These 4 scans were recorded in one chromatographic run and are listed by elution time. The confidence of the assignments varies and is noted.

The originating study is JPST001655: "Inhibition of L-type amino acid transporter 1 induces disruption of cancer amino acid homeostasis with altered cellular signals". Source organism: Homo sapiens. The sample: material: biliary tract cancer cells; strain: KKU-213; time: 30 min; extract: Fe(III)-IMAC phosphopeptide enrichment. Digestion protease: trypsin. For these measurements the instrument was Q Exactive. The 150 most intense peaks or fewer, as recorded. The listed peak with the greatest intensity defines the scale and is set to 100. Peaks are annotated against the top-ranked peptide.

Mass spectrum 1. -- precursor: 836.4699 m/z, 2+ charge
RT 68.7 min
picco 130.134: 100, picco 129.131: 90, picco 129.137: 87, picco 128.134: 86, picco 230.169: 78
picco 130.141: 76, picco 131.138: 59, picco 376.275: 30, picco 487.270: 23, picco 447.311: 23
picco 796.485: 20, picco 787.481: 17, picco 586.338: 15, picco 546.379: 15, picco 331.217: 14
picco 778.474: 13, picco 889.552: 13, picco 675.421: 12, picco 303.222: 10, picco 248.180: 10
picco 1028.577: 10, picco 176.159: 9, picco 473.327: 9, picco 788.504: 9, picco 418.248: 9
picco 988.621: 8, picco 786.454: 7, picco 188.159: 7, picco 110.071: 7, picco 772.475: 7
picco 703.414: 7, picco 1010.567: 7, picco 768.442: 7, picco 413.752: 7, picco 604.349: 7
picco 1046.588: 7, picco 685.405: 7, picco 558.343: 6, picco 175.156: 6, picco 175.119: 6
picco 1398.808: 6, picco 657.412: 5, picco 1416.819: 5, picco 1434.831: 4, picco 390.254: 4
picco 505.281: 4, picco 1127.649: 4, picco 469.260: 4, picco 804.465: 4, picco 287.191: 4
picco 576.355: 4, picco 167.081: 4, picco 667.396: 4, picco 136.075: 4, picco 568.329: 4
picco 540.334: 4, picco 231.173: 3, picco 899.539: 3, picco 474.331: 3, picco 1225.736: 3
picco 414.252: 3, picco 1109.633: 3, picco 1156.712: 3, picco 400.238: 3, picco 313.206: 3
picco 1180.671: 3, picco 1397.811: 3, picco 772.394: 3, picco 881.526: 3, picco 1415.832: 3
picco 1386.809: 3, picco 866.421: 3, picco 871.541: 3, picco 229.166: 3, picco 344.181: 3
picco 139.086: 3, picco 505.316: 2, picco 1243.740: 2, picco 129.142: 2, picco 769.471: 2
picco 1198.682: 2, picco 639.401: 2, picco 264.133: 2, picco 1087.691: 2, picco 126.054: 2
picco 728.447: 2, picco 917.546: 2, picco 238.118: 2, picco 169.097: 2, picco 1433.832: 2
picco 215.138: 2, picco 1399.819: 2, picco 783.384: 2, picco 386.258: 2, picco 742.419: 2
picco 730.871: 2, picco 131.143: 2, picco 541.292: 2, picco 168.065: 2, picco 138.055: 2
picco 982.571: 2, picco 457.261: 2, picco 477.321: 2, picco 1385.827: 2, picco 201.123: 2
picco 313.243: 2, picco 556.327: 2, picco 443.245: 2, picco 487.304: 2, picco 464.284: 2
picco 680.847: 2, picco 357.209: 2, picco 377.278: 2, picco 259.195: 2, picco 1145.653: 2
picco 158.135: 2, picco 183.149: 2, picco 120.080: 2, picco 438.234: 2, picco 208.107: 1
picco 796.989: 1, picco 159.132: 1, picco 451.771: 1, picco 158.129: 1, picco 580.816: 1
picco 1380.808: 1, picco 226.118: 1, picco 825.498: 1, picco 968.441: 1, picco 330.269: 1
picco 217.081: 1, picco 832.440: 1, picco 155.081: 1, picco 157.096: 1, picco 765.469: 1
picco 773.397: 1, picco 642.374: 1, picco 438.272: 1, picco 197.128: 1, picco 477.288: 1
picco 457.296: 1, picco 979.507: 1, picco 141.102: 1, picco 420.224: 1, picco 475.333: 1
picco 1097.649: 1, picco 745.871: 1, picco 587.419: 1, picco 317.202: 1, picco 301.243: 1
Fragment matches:
  376.275 y1 +K[TMT6plex]
  447.311 y2 +A
  546.379 y3 +V
  675.421 y4 +E
  788.504 y5 +L
  889.552 y6 +T
  988.621 y7 +V
  1087.691 y8 +V
  331.217 b1 +[TMT6plex]-T
  418.248 b2 +S
  783.384 b5 +S[Phospho]VV
  657.412 y4-H2O
  871.541 y6-H2O
  1156.712 y9-H3PO4
  1243.740 y10-H3PO4
  400.238 b2-H2O
  487.270 b3-H3PO4
  586.338 b4-H3PO4
  685.405 b5-H3PO4
  786.454 b6-H3PO4
  866.421 b6-H2O
  899.539 b7-H3PO4
  979.507 b7-H2O
  1028.577 b8-H3PO4
  1127.649 b9-H3PO4
  1198.682 b10-H3PO4
  303.222 a1
  390.254 a2
  787.481 precursor-H3PO4++
  197.128 internal-TL-H2O
  201.123 internal-VT
  215.138 internal-TL
  344.181 internal-TLE
  443.245 internal-VTLE
  230.169 cleaved tag
  128.134 tag reporter
  129.131 tag reporter
  129.137 tag reporter
  129.142 tag reporter
  130.134 tag reporter
  130.141 tag reporter
  131.138 tag reporter
  131.143 tag reporter
  231.173 cleaved tag 13C
  377.278 y1 13C
Plausible peptides: {"[TMT6plex]-TSS[Phospho]VVTLEVAK[TMT6plex]": "high"}
PTMs: a TMT 6/10/11-plex tag on the N-terminus, phosphorylation on S3 and a TMT 6/10/11-plex tag on K11 | Elemental formula: C65[13C]8H129N14[15N]2O25P | Intensity explained: 72% | Protein match: Afadin (AFDN, P55196) | Position in protein: 1081-1091 | Neutral mass: 1670.925 Da | Order not fixed by the main ion series: none

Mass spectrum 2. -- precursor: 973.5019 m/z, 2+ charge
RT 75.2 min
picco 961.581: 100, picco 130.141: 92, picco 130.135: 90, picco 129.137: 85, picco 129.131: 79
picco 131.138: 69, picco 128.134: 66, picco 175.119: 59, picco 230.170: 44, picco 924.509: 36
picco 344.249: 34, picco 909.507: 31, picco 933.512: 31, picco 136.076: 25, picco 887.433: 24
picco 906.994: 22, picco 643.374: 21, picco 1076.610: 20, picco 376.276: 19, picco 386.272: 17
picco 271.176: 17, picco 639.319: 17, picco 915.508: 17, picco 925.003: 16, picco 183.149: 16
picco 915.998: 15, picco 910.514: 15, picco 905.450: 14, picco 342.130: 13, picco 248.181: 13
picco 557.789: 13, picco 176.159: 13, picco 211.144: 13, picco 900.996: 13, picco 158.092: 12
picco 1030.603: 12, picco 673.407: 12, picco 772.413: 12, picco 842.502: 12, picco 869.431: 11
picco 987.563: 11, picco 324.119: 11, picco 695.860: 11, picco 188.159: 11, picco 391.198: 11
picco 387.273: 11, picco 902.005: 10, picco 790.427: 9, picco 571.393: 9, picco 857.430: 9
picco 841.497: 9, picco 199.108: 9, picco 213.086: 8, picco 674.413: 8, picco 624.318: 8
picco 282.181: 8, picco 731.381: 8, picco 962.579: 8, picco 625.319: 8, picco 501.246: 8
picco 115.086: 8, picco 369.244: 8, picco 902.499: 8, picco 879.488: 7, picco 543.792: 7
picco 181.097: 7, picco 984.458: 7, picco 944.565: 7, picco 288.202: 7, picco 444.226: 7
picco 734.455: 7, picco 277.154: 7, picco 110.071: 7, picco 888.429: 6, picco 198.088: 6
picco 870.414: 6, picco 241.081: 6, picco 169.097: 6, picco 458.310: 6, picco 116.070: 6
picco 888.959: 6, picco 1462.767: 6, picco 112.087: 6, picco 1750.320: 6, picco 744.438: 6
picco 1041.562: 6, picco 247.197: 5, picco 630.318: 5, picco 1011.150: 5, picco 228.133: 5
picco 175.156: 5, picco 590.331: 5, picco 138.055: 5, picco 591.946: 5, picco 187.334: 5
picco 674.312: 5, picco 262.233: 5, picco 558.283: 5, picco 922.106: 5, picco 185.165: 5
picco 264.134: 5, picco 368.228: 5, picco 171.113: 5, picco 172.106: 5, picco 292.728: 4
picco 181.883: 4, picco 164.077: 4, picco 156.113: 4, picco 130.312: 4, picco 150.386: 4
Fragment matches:
  175.119 y1 +R
  288.202 y2 +L
  458.310 y4 +AV
  571.393 y5 +L
  734.455 y6 +Y
  961.581 y8 +NL
  1076.610 y9 +D
  386.272 b1 +[TMT6plex]-R
  158.092 y1-NH3
  271.176 y2-NH3
  944.565 y8-NH3
  1462.767 y13-H3PO4
  643.374 b4-H3PO4
  772.413 b5-H3PO4
  887.433 b6-H3PO4
  501.246 b7-H3PO4++
  557.789 b8-H3PO4++
  639.319 b9-H3PO4++
  695.860 b10-H3PO4++
  731.381 b11-H3PO4++
  924.509 precursor-H3PO4++
  391.198 internal-NLY
  112.087 immonium R-NH3
  136.076 immonium Y
  230.170 cleaved tag
  128.134 tag reporter
  129.131 tag reporter
  129.137 tag reporter
  130.135 tag reporter
  130.141 tag reporter
  131.138 tag reporter
  888.429 b6-H3PO4 13C
  925.003 precursor-H3PO4++ 13C
  962.579 y8 13C
Plausible peptides: {"[TMT6plex]-RTSS[Phospho]EDNLYLAVLR": "low", "[TMT6plex]-RTS[Phospho]SEDNLYLAVLR": "very low", "[TMT6plex]-RT[Phospho]SSEDNLYLAVLR": "very low"}
The peaks do not settle the modification site.
Protein match: Isoform 4 of Plectin (PLEC, Q15149-4) | Position in protein: 18-31 | Neutral mass: 1944.989 Da

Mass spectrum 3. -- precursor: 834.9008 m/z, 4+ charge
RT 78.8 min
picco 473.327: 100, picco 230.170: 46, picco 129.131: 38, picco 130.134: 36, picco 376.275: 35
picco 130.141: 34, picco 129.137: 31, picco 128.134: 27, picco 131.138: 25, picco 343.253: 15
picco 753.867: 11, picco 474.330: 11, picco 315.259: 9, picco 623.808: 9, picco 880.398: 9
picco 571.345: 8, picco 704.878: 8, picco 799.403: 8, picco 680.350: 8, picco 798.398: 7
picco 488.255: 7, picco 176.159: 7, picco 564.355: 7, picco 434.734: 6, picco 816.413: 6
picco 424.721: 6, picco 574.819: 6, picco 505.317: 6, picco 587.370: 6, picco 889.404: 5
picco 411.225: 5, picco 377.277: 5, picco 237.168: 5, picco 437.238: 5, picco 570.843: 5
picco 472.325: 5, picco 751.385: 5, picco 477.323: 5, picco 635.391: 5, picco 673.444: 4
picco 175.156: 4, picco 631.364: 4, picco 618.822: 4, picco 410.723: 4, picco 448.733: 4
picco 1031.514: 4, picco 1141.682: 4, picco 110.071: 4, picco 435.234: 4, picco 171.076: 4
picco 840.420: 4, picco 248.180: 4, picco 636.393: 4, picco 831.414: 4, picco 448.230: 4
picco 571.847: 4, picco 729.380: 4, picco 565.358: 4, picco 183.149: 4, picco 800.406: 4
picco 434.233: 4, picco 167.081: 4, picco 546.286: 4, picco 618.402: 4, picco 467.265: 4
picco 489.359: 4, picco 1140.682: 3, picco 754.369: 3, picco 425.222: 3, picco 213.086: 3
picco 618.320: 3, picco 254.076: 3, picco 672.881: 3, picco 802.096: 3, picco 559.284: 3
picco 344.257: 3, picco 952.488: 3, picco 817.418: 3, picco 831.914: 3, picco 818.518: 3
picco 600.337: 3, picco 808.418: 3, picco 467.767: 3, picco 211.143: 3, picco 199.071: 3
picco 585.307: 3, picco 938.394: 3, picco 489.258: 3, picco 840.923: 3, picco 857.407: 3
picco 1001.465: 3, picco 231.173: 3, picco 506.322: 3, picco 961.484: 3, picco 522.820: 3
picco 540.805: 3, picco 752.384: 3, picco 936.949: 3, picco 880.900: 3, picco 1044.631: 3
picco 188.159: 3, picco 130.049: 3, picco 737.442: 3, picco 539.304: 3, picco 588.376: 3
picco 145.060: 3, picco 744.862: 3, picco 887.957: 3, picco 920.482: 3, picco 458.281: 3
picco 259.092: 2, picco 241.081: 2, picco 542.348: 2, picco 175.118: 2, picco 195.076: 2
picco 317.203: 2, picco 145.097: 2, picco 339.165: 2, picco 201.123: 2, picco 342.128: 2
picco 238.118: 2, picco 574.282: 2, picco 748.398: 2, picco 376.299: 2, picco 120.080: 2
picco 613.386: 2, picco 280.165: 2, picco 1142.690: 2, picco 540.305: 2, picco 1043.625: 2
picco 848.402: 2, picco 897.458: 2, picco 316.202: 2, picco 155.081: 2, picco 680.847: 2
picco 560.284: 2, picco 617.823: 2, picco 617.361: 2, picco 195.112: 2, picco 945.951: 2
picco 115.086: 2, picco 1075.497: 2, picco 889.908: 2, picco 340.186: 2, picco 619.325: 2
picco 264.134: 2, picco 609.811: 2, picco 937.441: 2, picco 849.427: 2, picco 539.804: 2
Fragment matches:
  376.275 y1 +K[TMT6plex]
  473.327 y2 +P
  237.168 y2++
  673.444 y4 +SI
  317.203 b1 +[TMT6plex]-S
  559.284 b5++
  623.808 b6++ +E
  680.350 b7++ +L
  753.867 b8++ +M[Oxidation]
  938.394 b11++ +SS[Phospho]D
  574.819 b6-H3PO4++
  631.364 b7-H3PO4++
  704.878 b8-H3PO4++
  744.862 b8-H2O++
  748.398 b9-H3PO4++
  889.404 b11-H3PO4++
  945.951 b12-H3PO4++
  120.080 immonium F
  230.170 cleaved tag
  128.134 tag reporter
  129.131 tag reporter
  129.137 tag reporter
  130.134 tag reporter
  130.141 tag reporter
  131.138 tag reporter
  231.173 cleaved tag 13C
  377.277 y1 13C
  474.330 y2 13C
  680.847 b7++ 13C
  754.369 b8++ 13C
  889.908 b11-H3PO4++ 13C
Plausible peptides: {"[TMT6plex]-SFS[Phospho]K[TMT6plex]EELM[Oxidation]SS[Phospho]DLEETAGSTSIPK[TMT6plex]": "low", "[TMT6plex]-SFS[Phospho]K[TMT6plex]EELM[Oxidation]S[Phospho]SDLEETAGSTSIPK[TMT6plex]": "very low"}
The peaks do not settle the modification site.
Neutral mass: 3335.574 Da

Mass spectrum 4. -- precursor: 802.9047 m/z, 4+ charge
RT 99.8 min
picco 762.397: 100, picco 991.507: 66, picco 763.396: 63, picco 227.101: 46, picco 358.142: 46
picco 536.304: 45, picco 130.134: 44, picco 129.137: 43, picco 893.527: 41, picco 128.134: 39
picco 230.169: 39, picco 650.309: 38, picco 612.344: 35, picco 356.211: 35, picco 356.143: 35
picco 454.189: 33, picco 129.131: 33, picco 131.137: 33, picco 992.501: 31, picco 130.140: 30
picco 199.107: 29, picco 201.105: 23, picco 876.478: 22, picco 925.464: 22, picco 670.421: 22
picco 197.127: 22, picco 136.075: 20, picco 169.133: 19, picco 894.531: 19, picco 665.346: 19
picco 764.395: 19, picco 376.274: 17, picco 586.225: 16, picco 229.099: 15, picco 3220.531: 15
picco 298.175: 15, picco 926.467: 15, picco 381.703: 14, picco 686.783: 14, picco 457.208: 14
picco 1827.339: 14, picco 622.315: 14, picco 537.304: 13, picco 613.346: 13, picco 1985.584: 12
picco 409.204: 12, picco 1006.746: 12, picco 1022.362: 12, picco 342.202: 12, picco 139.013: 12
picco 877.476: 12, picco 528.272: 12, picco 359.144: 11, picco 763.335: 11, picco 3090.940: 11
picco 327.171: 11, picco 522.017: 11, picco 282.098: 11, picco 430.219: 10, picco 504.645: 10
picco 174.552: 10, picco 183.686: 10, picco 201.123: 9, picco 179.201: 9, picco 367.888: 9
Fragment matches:
  376.274 y1 +K[TMT6plex]
  536.304 y2 +C[Carbamidomethyl]
  665.346 y3 +E
  762.397 y4 +P
  381.703 y4++
  925.464 y5 +Y
  454.189 b2 +[TMT6plex]-GS[Phospho]
  650.309 b4 +PV
  876.478 b6 +LL
  991.507 b7 +D
  356.211 b2-H3PO4
  893.527 b7-H3PO4
  622.315 a4
  169.133 internal-PV-CO
  197.127 internal-PV
  199.107 internal-TP
  201.105 internal-PM-CO
  201.123 internal-VT
  227.101 internal-PE
  229.099 internal-PM
  298.175 internal-PVT
  342.202 internal-LLD
  356.143 internal-PEE
  358.142 internal-PME
  457.208 internal-PMEV
  136.075 immonium Y
  230.169 cleaved tag
  128.134 tag reporter
  129.131 tag reporter
  129.137 tag reporter
  130.134 tag reporter
  130.140 tag reporter
  131.137 tag reporter
  359.144 internal-PME 13C
  537.304 y2 13C
  763.396 y4 13C
  764.395 y4 13C2
  877.476 b6 13C
  894.531 b7-H3PO4 13C
  926.467 y5 13C
Plausible peptides: {"[TMT6plex]-GS[Phospho]PVLLDPEELAPVTPMEVYPEC[Carbamidomethyl]K[TMT6plex]": "fairly high"}
PTMs: a TMT 6/10/11-plex tag on the N-terminus, phosphorylation on S2, carbamidomethylation on C23 and a TMT 6/10/11-plex tag on K24 | Elemental formula: C135[13C]8H229N28[15N]2O46PS2 | Intensity explained: 77% | Protein match: Histone-lysine N-methyltransferase 2D (KMT2D, O14686) | Position in protein: 1150-1173 | Neutral mass: 3207.590 Da | Order not fixed by the main ion series: G1-S2, P3-V4, P8-V19